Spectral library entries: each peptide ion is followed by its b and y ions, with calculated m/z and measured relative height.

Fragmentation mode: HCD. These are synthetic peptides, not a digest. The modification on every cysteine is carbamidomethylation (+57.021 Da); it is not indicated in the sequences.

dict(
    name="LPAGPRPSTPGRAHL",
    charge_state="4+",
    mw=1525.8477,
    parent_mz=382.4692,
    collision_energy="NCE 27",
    mz=np.array([471.928, 658.863, 623.344, 439.578, 650.373, 325.690, 415.899, 594.833, 132.102, 465.925, 553.320, 396.891, 211.144, 935.506, 468.257, 376.214, 340.198, 751.421, 546.307, 838.453, 420.239, 516.285, 282.181]),
    intensity=np.array([100, 79, 59, 47, 27, 21, 18, 8, 8, 4, 4, 3, 3, 2, 2, 2, 1, 1, 1, 1, 1, 1, 1]),
    ann=["y14(3+)", "y13(2+)", "y12(2+)", "y13(3+)", "y6", "y6(2+)", "y12(3+)", "y11(2+)", "y1", "b14(3+)", "y5", "y11(3+)", "b2", "y9", "y9(2+)", "y7(2+)", "y3", "y7", "y10(2+)", "y8", "b13(3+)", "b11(2+)", "b3"]
)

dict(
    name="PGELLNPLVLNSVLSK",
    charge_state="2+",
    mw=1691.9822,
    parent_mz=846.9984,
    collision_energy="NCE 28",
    mz=np.array([1069.662, 1183.704, 624.335, 510.292, 397.208, 284.124, 1296.789, 760.456, 859.525, 933.540, 234.145, 647.372, 347.229, 147.113, 972.609, 155.081, 533.329, 834.472]),
    intensity=np.array([100, 50, 34, 32, 30, 26, 19, 15, 11, 10, 10, 9, 9, 6, 5, 5, 5, 4]),
    ann=["y10", "y11", "b6", "b5", "b4", "b3", "y12", "y7", "y8", "b9", "y2", "y6", "y3", "y1", "y9", "b2", "y5", "b8"]
)

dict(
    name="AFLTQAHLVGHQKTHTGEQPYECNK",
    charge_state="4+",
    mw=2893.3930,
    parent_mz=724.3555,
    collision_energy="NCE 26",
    mz=np.array([892.770, 855.075, 219.113, 810.345, 821.393, 695.692, 778.706, 405.676, 638.623, 941.793, 1043.035, 261.156, 147.113, 957.432, 433.245, 332.197, 878.755, 1124.468]),
    intensity=np.array([100, 78, 41, 40, 24, 17, 15, 15, 14, 13, 12, 11, 10, 10, 10, 9, 7, 6]),
    ann=["y23(3+)", "y22(3+)", "b2", "y6", "y21(3+)", "b19(3+)", "y20(3+)", "y6(2+)", "y16(3+)", "y24(3+)", "b19(2+)", "y2", "y1", "y16(2+)", "b4", "b3", "b23(3+)", "y9"]
)

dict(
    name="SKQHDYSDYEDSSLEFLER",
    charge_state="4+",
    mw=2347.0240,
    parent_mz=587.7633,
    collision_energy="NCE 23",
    mz=np.array([693.357, 564.314, 771.803, 481.252, 828.345, 417.246, 892.866, 684.771, 304.162, 728.287, 806.441, 282.661, 627.257, 403.724, 562.736, 966.400, 175.119, 347.182, 209.126, 548.269]),
    intensity=np.array([100, 91, 86, 49, 43, 37, 34, 28, 27, 24, 24, 21, 17, 12, 11, 9, 9, 7, 2, 2]),
    ann=["y5", "y4", "b13(2+)", "b4", "b14(2+)", "y3", "b15(2+)", "b11(2+)", "y2", "b12(2+)", "y6", "y4(2+)", "b10(2+)", "y6(2+)", "b9(2+)", "b16(2+)", "y1", "y5(2+)", "y3(2+)", "y9(2+)"]
)

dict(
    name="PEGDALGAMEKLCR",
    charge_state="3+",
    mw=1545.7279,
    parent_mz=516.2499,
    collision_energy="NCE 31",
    mz=np.array([660.824, 725.345, 964.470, 705.371, 836.412, 576.329, 227.103, 482.739, 448.234, 574.799, 539.281, 907.449, 470.188, 399.151, 711.331, 335.150, 418.710, 640.294, 1077.554, 175.119, 454.228, 632.313, 288.668, 284.124, 353.189, 583.272, 842.371]),
    intensity=np.array([100, 78, 76, 43, 36, 35, 33, 33, 32, 25, 21, 19, 16, 15, 14, 14, 13, 12, 11, 10, 9, 8, 6, 6, 4, 2, 1]),
    ann=["y12(2+)", "y13(2+)", "y8", "y5", "y6", "y4", "b2", "y8(2+)", "y3", "y10(2+)", "y9(2+)", "y7", "b5", "b4", "b8", "y2", "y6(2+)", "b7", "y9", "y1", "y7(2+)", "y11(2+)", "y4(2+)", "b3", "y5(2+)", "b6", "b9"]
)

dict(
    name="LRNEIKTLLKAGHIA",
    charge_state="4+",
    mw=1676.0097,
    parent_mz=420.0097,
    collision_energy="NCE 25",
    mz=np.array([492.300, 513.278, 626.362, 468.257, 388.920, 526.335, 541.340, 484.798, 203.139, 754.457, 596.352, 428.256, 462.287, 397.219, 529.995, 384.235, 605.388, 234.632, 411.763, 709.436, 351.226]),
    intensity=np.array([100, 24, 24, 15, 12, 10, 10, 9, 9, 8, 6, 6, 6, 5, 5, 4, 4, 3, 3, 3, 2]),
    ann=["b13(3+)", "b4", "b5", "y5", "y11(3+)", "y10(2+)", "b9(2+)", "b8(2+)", "y2", "b6", "y6", "b7(2+)", "y9(2+)", "y4", "b14(3+)", "b3", "b10(2+)", "y5(2+)", "y8(2+)", "y7", "y10(3+)"]
)

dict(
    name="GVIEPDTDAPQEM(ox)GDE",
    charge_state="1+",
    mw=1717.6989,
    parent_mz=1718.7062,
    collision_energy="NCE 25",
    mz=np.array([821.298, 1320.490, 892.335, 898.415, 1252.569, 1449.532, 1399.605, 1123.527, 1108.410, 1007.362, 1571.653, 596.187, 995.468, 1562.616, 467.144, 1456.626, 724.245, 827.378, 270.181]),
    intensity=np.array([100, 37, 26, 11, 6, 6, 6, 5, 4, 3, 3, 2, 2, 2, 1, 1, 1, 1, 1]),
    ann=["y7", "y12", "y8", "b9", "b12", "y13", "b13", "b11", "y10", "y9", "b15", "y5", "b10", "y14", "y4", "b14", "y6", "b8", "b3"]
)

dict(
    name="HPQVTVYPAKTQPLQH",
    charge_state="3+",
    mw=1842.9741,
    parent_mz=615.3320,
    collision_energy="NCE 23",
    mz=np.array([156.077, 510.285, 235.119, 494.272, 825.425, 662.362, 853.965, 723.378, 844.960, 805.438, 1019.563, 591.817, 675.862, 426.240, 993.515, 611.833, 851.473, 284.135, 780.930, 741.409, 724.388, 922.510, 413.216, 462.246, 691.875, 563.294, 622.331, 461.743, 1182.627, 362.193, 1121.610, 561.309, 282.150, 497.261, 397.219, 331.685, 363.178]),
    intensity=np.array([100, 54, 46, 44, 43, 38, 35, 31, 29, 23, 21, 18, 15, 14, 13, 13, 12, 11, 10, 9, 9, 7, 7, 7, 6, 6, 6, 5, 4, 3, 3, 2, 2, 2, 2, 2, 1]),
    ann=["y1", "y9(2+)", "b2", "y4", "b7", "b6", "y15(2+)", "y6", "b15(2+)", "y14(2+)", "y9", "y10(2+)", "b12(2+)", "y7(2+)", "b9", "b11(2+)", "y7", "y2", "b14(2+)", "y13(2+)", "b13(2+)", "y8", "b7(2+)", "b4", "y12(2+)", "b5", "y5", "b8(2+)", "y10", "y6(2+)", "b10", "b10(2+)", "b5(2+)", "b9(2+)", "y3", "b6(2+)", "b3"]
)

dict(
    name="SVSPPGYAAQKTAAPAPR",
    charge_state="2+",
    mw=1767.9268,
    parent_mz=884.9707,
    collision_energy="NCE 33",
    mz=np.array([748.404, 1398.749, 791.920, 699.878, 1081.611, 1010.574, 683.383, 440.262, 1301.696, 939.537, 811.478, 830.404, 582.336, 1495.802, 511.299, 274.140, 651.352, 1244.675, 272.172, 1582.834, 688.330, 175.119, 525.267, 541.309, 371.193]),
    intensity=np.array([100, 17, 16, 15, 9, 7, 6, 5, 5, 5, 4, 3, 3, 3, 2, 2, 2, 2, 1, 1, 1, 1, 1, 1, 1]),
    ann=["y15(2+)", "y14", "y16(2+)", "y14(2+)", "y11", "y10", "y7", "y4", "y13", "y9", "y8", "b9", "y6", "y15", "y5", "b3", "y13(2+)", "y12", "y2", "y16", "b7", "y1", "b6", "y11(2+)", "b4"]
)

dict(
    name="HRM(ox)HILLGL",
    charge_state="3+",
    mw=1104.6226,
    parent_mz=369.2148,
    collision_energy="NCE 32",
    mz=np.array([578.262, 289.634, 346.176, 132.102, 189.123, 402.719, 691.346, 294.167, 459.261, 804.430, 441.203, 487.771, 221.105]),
    intensity=np.array([100, 74, 69, 53, 30, 29, 12, 4, 3, 3, 3, 2, 1]),
    ann=["b4", "b4(2+)", "b5(2+)", "y1", "y2", "b6(2+)", "b5", "b2", "b7(2+)", "b6", "b3", "b8(2+)", "b3(2+)"]
)

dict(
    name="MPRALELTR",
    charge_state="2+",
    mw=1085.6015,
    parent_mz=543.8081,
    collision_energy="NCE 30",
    mz=np.array([175.119, 698.365, 389.251, 702.414, 912.497, 811.449, 429.761, 478.288, 518.293, 385.202, 631.377, 569.323]),
    intensity=np.array([100, 75, 48, 48, 44, 30, 22, 17, 14, 7, 7, 6]),
    ann=["y1", "b6", "y3", "y6", "b8", "b7", "y7(2+)", "y8(2+)", "y4", "b3", "y5", "b5"]
)

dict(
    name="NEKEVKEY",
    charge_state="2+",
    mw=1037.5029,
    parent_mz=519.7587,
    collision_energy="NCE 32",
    mz=np.array([182.081, 795.425, 439.219, 501.230, 600.299, 311.124, 244.093, 538.287, 398.216, 667.330, 372.188]),
    intensity=np.array([100, 66, 66, 61, 40, 38, 32, 29, 29, 25, 19]),
    ann=["y1", "y6", "y3", "b4", "b5", "y2", "b2", "y4", "y6(2+)", "y5", "b3"]
)

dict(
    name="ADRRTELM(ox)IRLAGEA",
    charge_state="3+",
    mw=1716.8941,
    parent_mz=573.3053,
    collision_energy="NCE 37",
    mz=np.array([365.186, 187.071, 250.140, 729.425, 343.172, 421.728, 495.245, 616.341, 300.664, 600.321, 219.098, 276.119, 499.274, 876.461, 989.545]),
    intensity=np.array([100, 63, 40, 39, 26, 23, 23, 21, 14, 11, 11, 10, 10, 7, 5]),
    ann=["b6(2+)", "b2", "b4(2+)", "y7", "b3", "b7(2+)", "b8(2+)", "y6", "b5(2+)", "b5", "y2", "y3", "b4", "y8", "y9"]
)